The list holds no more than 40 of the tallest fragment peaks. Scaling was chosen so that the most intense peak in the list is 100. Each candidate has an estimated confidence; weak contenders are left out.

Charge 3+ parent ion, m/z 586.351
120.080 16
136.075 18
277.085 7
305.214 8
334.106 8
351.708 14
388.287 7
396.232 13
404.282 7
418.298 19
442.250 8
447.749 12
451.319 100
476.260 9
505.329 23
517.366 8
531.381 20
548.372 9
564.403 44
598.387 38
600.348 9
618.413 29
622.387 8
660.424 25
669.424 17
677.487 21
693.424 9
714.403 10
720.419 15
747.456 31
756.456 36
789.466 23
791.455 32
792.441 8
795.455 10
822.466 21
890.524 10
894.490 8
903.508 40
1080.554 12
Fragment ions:
305.21,tag ion
334.11,internal EM(ox)G
451.32,y1
505.33,b2
564.40,y2
618.41,b3
677.49,y3
747.46,b4
894.49,b5
1080.55,b7
ID: (tmtpro)-SLLEM(ox)GELLK(tmtpro) - 98%
Formula: C66[13C]14H139N13[15N]4O23S
Matched intensity: 37%
Bonds covered: 7 of 9
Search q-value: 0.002
From protein: N-alpha-acetyltransferase 25, NatB auxiliary subunit (NAA25, Q14CX7)
Residues: 952-961
Neutral mass: 1756.031 Da

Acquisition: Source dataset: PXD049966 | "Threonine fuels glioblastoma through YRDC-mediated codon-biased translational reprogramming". Sampled organism(s): Homo sapiens. Sample conditions: strain: GSC456; material: glioblastoma stem cells; health: glioblastoma; fraction: 04. Protein digestion was performed with trypsin. Tandem mass spectra were obtained on Orbitrap Fusion Lumos by means of HCD fragmentation.